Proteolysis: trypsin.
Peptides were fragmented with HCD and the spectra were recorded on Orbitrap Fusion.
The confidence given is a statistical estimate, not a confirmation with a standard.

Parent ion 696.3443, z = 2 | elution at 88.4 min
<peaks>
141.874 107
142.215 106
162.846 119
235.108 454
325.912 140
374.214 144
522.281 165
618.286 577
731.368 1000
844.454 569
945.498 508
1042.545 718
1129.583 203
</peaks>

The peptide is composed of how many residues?
Length: 12 residues.

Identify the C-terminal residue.
That is arginine (R).

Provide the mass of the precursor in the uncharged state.
Subtract 1.00728 from the m/z and multiply the result by 2: 1390.674 Da.

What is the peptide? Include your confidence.
DFSPTIIEDQAR
Reliability: firm, 99%

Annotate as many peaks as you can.
374.214  y_3
618.286  y_5
731.368  y_6
844.454  y_7
945.498  y_8
1042.545  y_9
1129.583  y_10
235.108  a_2

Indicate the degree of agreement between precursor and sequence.
Theory gives m/z 696.3437; the error is then +0.9 ppm.

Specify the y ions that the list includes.
y3, y5, y6, y7, y8, y9 and y10.

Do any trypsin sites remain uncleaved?
No site was missed.